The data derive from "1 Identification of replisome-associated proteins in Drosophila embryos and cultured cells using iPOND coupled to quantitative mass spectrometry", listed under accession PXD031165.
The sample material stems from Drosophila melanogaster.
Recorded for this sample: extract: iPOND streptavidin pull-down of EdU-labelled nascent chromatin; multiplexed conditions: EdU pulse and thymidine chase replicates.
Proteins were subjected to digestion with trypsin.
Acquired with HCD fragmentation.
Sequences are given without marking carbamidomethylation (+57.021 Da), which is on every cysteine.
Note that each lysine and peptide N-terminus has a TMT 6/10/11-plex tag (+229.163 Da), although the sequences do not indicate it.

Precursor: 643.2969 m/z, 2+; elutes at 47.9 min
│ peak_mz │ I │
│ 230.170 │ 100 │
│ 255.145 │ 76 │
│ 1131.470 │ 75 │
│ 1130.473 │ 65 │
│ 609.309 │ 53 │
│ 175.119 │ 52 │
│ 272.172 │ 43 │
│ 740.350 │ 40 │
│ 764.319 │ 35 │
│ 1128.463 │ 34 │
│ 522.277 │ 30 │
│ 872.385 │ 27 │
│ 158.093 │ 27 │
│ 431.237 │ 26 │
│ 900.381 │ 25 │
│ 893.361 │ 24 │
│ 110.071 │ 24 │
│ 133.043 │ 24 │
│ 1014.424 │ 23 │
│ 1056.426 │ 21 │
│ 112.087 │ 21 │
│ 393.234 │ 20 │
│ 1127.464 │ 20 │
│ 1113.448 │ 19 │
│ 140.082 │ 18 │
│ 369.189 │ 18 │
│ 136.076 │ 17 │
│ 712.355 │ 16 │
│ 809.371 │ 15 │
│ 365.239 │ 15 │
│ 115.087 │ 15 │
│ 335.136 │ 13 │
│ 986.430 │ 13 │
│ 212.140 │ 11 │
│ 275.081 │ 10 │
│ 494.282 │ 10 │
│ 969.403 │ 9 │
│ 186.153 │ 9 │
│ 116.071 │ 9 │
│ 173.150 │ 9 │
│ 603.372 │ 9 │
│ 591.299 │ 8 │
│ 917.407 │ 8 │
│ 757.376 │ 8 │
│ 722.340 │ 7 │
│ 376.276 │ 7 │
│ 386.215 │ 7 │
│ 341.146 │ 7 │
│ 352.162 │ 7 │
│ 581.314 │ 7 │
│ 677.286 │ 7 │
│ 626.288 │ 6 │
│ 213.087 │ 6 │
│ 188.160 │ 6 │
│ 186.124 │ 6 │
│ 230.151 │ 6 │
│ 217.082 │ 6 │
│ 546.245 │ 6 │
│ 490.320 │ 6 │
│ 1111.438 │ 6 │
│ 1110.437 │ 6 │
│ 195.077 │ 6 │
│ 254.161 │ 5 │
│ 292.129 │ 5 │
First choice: YESMCNPR
How sure: 99%
Elemental formula: C50[13C]4H85N14[15N]O17S2
Backbone bonds with an ion: 7 of 7
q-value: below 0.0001
From protein: Without children, isoform B (woc, A8JRE3)
Protein's organism: Drosophila melanogaster
Residues whose order the peaks leave open: none
Peak assignments: y1 at 175.119, y2 at 272.172, y3 at 386.215, y4 at 546.245, y5 at 677.286, y6 at 764.319, y7 at 893.361, b1 at 393.234, b2 at 522.277, b3 at 609.309, b4 at 740.350, b5 at 900.381, b6 at 1014.424, y1-NH3 at 158.093, y2-H2O at 254.161, y2-NH3 at 255.145, y3-NH3 at 369.189, b3-H2O at 591.299, b4-H2O at 722.340, a1 at 365.239, a2 at 494.282, a3 at 581.314, a4 at 712.355, a5 at 872.385, a6 at 986.430, int. ES at 217.082, int. CN at 275.081, R-NH3 immonium at 112.087, C(cam) immonium at 133.043, Y immonium at 136.076, whole tag at 230.170